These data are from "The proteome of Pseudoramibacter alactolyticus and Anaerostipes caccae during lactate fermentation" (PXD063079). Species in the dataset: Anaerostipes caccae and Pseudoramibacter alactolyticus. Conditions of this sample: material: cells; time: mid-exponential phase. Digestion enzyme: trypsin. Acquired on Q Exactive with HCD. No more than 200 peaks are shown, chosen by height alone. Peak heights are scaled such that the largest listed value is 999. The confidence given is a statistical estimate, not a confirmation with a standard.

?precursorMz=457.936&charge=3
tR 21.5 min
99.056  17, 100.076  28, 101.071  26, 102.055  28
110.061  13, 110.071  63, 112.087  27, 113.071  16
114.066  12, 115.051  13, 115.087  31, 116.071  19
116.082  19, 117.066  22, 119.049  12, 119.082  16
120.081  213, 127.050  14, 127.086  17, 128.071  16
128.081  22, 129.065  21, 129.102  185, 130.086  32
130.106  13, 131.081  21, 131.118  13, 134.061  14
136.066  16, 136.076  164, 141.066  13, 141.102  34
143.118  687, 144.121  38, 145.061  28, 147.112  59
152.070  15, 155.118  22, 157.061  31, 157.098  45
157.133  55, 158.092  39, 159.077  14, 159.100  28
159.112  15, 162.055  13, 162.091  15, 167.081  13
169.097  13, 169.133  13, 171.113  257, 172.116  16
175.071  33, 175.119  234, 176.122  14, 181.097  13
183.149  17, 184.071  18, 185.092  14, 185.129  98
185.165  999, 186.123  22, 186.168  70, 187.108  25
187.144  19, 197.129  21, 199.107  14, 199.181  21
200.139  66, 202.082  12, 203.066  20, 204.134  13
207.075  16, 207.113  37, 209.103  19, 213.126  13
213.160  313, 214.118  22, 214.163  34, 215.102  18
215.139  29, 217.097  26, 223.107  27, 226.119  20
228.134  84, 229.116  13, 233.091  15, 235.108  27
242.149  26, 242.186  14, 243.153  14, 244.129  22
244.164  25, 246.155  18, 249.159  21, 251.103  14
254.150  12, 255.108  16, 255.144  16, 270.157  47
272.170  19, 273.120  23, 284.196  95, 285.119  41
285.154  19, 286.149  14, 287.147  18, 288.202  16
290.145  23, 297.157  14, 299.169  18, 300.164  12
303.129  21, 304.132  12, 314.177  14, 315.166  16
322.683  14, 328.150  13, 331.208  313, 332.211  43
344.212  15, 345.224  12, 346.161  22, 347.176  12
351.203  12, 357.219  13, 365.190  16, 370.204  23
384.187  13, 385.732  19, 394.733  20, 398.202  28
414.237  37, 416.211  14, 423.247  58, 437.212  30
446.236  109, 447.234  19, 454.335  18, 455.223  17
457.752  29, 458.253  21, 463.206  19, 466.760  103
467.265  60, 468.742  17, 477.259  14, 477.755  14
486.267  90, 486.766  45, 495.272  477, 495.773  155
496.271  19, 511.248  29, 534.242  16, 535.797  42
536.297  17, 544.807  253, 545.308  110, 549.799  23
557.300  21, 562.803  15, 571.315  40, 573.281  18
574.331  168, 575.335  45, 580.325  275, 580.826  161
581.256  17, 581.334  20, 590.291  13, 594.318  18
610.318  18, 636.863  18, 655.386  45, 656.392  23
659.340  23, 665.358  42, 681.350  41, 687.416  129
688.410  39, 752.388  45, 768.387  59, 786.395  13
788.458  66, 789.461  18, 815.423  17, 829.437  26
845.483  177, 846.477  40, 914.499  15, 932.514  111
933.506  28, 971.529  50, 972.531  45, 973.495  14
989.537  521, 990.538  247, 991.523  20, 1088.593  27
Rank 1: VIAVGSGEVIDGKK
Conf.: high
Modified residues: none
Elemental formula: C60H106N16O20
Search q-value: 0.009
Neutral mass: 1370.786 Da
Matched peaks:
y1	147.112
y7	788.458
y7^2+	394.733
y8	845.483
y8^2+	423.247
y9	932.514
y9^2+	466.760
y10	989.537
y10^2+	495.272
y11^2+	544.807
y12^2+	580.325
y13^2+	636.863
b2	213.160
y1-H2O	129.102
y1-NH3	130.086
y7-H2O^2+	385.732
y8-H2O^2+	414.237
y9-H2O	914.499
y10-H2O	971.529
y10-H2O^2+	486.267
y11-H2O^2+	535.797
y12-H2O^2+	571.315
a2	185.165
internal GS-CO	117.066
internal GS-H2O	127.050
internal AV-CO	143.118
internal GS	145.061
internal VG	157.098
internal IA-CO	157.133
internal AV	171.113
internal GSG-H2O	184.071
internal IA	185.129
internal GSG	202.082
internal VGS-H2O	226.119
internal AVG	228.134
internal VGS	244.129
imm(E)	102.055
y1-H2O 13C	130.106
internal AV-CO 13C	144.121
internal AV 13C	172.116
a2 13C	186.168
b2 13C	214.163
y9^2+ 13C	467.265
y10-H2O^2+ 13C	486.766
y10^2+ 13C	495.773
y10^2+ 13C2	496.271
y11-H2O^2+ 13C	536.297
y11^2+ 13C	545.308
y12^2+ 13C	580.826
y7 13C	789.461
y10-H2O 13C	972.531
y10 13C	990.538